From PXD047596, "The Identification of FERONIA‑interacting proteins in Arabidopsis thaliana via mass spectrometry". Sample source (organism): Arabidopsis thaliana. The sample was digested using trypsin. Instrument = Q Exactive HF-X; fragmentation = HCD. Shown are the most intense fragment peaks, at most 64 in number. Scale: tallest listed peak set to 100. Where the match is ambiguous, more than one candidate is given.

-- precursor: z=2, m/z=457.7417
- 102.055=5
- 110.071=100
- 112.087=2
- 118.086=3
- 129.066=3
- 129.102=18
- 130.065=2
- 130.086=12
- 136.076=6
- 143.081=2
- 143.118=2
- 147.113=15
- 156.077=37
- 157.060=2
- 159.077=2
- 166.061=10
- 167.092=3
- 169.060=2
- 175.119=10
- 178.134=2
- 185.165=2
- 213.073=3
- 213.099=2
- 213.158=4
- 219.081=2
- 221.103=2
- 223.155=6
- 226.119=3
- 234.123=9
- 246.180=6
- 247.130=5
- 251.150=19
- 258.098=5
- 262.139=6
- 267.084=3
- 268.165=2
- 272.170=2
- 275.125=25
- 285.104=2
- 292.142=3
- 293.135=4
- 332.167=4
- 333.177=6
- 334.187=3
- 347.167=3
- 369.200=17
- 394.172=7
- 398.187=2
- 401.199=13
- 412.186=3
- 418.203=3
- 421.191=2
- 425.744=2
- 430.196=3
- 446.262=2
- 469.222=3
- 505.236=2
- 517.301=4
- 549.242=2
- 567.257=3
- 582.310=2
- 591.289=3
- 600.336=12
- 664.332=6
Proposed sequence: LHM(+15.99)AIADK
Conf.: 99%
Molecular formula: C39H67N11O12S
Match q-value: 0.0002
Observed mass: 913.469 Da
Peak identities:
110.071: immonium H
129.102: y1-H2O
130.086: y1-NH3
147.113: y1
219.081: internal M(+15.99)A
223.155: a2
251.150: b2
262.139: y2
285.104: internal HM(+15.99)
333.177: y3
334.187: b3-CH4SO
369.200: y7-CH4SO²⁺
398.187: b3
401.199: y7²⁺
425.744: parent-CH4SO²⁺
446.262: y4
469.222: b4
517.301: y5
582.310: b5
600.336: y6-CH4SO
664.332: y6